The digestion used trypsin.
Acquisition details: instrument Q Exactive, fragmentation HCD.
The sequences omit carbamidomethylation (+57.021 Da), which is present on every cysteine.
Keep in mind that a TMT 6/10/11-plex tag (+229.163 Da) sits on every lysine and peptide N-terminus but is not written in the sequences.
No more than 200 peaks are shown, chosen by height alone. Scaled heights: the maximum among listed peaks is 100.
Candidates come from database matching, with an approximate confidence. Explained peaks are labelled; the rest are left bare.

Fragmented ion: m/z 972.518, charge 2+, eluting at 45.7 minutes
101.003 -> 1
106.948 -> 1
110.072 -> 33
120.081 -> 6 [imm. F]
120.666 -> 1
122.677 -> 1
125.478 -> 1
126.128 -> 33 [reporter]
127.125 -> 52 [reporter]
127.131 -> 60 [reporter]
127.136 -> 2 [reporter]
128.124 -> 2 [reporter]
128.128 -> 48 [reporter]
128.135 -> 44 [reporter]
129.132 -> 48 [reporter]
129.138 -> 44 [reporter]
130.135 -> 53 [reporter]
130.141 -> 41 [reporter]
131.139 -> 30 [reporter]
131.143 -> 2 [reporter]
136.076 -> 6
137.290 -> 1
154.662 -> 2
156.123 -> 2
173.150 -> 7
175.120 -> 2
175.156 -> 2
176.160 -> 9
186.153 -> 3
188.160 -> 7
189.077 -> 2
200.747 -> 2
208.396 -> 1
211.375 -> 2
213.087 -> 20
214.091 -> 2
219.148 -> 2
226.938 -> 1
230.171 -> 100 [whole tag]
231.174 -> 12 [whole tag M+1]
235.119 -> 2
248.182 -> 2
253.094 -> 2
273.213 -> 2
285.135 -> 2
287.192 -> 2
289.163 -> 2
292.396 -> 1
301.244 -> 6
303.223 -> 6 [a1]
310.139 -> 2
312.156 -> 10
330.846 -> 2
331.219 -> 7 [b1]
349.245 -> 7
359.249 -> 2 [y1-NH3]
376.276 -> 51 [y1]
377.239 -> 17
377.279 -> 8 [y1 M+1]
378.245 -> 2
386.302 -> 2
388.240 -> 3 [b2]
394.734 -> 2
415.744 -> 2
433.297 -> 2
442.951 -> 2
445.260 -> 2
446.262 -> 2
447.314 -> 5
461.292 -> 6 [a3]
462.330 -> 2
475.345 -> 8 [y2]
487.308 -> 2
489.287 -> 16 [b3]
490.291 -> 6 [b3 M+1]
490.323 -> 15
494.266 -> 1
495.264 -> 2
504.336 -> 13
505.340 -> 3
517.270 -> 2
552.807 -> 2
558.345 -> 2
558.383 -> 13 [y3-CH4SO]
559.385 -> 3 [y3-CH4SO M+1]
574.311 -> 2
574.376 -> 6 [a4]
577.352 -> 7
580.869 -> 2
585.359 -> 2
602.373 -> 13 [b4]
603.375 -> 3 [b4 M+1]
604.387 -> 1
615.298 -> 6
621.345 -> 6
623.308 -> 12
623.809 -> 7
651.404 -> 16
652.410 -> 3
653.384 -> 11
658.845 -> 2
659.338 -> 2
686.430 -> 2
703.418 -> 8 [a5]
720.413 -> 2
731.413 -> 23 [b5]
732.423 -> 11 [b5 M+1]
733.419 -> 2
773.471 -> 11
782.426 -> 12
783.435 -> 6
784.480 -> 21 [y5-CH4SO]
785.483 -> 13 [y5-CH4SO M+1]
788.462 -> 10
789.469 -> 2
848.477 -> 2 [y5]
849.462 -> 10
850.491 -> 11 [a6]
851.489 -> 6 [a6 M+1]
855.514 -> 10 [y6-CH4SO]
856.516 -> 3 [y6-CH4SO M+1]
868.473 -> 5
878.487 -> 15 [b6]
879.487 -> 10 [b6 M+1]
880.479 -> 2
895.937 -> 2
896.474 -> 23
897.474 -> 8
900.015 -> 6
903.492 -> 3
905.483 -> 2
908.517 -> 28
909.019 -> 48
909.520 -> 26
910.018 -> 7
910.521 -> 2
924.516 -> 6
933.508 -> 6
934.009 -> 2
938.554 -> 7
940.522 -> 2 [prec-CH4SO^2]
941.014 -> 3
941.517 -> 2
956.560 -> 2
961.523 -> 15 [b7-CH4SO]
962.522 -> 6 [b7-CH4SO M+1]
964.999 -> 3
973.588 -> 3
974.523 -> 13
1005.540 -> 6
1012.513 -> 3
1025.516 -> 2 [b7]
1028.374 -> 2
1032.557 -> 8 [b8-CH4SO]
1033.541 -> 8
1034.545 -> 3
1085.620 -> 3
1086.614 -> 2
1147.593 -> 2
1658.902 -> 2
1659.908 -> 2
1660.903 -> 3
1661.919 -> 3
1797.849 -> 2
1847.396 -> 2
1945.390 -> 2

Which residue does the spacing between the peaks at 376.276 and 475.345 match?
Delta = 99.069; match: valine (V) (residue mass 99.068).

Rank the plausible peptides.
TGTLEFM[+15.9949]APEM[+15.9949]VK
Confidence in the match: 99%

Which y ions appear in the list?
y1, y2 and y5.

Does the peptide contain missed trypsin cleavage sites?
Zero missed sites.

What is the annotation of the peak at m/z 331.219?
m/z 331.219 corresponds to b1, i.e. the first residue (T), charge 1+.

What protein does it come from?
Striated muscle-specific serine/threonine-protein kinase (Speg, Q62407), residues 3117 to 3129.